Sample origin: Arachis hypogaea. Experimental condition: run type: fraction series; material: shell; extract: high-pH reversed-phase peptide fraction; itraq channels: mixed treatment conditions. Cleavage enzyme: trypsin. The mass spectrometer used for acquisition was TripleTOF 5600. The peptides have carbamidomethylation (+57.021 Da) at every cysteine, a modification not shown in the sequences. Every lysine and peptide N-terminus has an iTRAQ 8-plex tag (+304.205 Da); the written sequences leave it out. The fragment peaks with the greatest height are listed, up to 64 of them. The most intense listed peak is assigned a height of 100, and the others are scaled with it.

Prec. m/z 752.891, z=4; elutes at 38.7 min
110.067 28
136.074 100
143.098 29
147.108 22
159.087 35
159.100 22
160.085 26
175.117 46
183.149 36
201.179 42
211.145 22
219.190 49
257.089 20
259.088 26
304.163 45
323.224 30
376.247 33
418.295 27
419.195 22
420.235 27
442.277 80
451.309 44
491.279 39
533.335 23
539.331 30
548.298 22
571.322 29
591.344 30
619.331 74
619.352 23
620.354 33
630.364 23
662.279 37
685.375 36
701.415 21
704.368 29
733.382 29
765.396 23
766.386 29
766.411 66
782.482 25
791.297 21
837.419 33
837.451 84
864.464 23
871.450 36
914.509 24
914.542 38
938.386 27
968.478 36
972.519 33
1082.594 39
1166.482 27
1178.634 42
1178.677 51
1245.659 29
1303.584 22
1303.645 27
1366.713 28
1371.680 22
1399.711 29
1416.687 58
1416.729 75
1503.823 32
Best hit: LNHIEGNYGNILSTPLSQSQSLYR
Est. probability: 0.90
Modifications: only the fixed ones
Elemental formula: C125[13C]7H210N37[15N]O42
Theoretical neutral mass: 3007.5670 Da
Intensity explained: 22%
Cleavages seen: 10 of 23
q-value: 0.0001
Measured neutral mass: 3007.535 Da
Marked peaks: 136.074 imm(Y), 175.117 y1, 418.295 b1, 765.396 b11(2+), 782.482 b4, 968.478 y8, 1082.594 b7, 1178.634 y10, 1245.659 b8, 1366.713 y12, 1399.711 b10-17, 1416.729 b10
Probably mixed in: ADGAFAISEDTWNEPLGR [z=3] - 442.277 y4, 491.279 b2, 548.298 b3, 571.322 y5, 1416.687 y12